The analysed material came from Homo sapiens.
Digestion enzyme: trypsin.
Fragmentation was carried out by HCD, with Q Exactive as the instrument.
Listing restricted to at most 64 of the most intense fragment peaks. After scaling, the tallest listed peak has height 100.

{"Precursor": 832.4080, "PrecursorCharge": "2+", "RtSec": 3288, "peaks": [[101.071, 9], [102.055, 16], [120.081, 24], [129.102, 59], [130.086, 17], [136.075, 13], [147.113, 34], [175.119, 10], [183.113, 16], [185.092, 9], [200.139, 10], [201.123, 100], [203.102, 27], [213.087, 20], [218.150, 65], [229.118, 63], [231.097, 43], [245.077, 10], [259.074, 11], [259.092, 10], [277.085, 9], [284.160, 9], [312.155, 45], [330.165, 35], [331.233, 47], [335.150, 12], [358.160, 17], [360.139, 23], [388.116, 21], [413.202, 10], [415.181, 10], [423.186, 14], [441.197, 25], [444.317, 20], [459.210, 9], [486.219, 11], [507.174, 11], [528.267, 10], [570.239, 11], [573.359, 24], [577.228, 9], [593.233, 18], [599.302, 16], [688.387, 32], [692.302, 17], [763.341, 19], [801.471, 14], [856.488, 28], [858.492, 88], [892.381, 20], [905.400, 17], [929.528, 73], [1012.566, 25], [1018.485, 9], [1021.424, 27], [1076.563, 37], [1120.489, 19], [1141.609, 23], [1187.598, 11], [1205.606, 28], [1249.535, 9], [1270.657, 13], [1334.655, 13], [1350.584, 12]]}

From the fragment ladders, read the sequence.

Precursor neutral mass is 1662.801 Da (m/z 832.4080, charge state 2+).

y series from the C-terminal end, starting value H2O + H+ (19.018):
y1 147.113: +128.095 = K
y2 218.150: +71.037 = A
y3 331.233: +113.083 = L/I
y4 444.317: +113.084 = L/I
y5 573.359: +129.042 = E
y6 688.387: +115.028 = D
y7 801.471: +113.084 = L/I
y8 858.492: +57.021 = G
y9 929.528: +71.036 = A
y10 1076.563: +147.035 = M(+15.99)
y11 1205.606: +129.043 = E
y12 1334.655: +129.049 = E
Remainder from the last y ion to MH+: 329.15 = a stretch of undetermined residues

b series, read from the N-terminus, beginning at a proton (1.007):
b2 229.118: +228.111 = a gap, perhaps D + L/I, or E + V, or M + P
b3 330.165: +101.047 = T
b4 459.210: +129.045 = E

Sequence with mass gaps: (228.111 Da)TEEM(ox)AGLDELLAK. L = Leu or Ile.

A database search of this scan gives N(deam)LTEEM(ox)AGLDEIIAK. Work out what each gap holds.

The gap of 228.111 is N(deam)L, calculated 228.111.
Peptide mass: 1662.802 Da (calculated).

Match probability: 99%
Peak labels: 102.055 -> imm(E) | 129.102 -> y1-H2O | 130.086 -> y1-NH3 | 147.113 -> y1 | 200.139 -> y2-H2O | 201.123 -> a2 | 203.102 -> TE-CO internal | 213.087 -> TE-H2O internal | 218.150 -> y2 | 229.118 -> b2 | 231.097 -> TE internal | 245.077 -> DE internal | 259.074 -> EM(ox)-H2O internal | 259.092 -> EE internal | 277.085 -> EM(ox) internal | 312.155 -> b3-H2O | 330.165 -> b3 | 331.233 -> y3 | 358.160 -> LDE internal | 360.139 -> TEE internal | 415.181 -> GLDE internal | 441.197 -> b4-H2O | 444.317 -> y4 | 459.210 -> b4 | 507.174 -> TEEM(ox) internal | 570.239 -> b5-H2O | 573.359 -> y5 | 688.387 -> y6 | 801.471 -> y7 | 858.492 -> y8 | 929.528 -> y9 | 1012.566 -> y10-CH4SO | 1076.563 -> y10 | 1141.609 -> y11-CH4SO | 1187.598 -> y11-H2O | 1205.606 -> y11 | 1270.657 -> y12-CH4SO | 1334.655 -> y12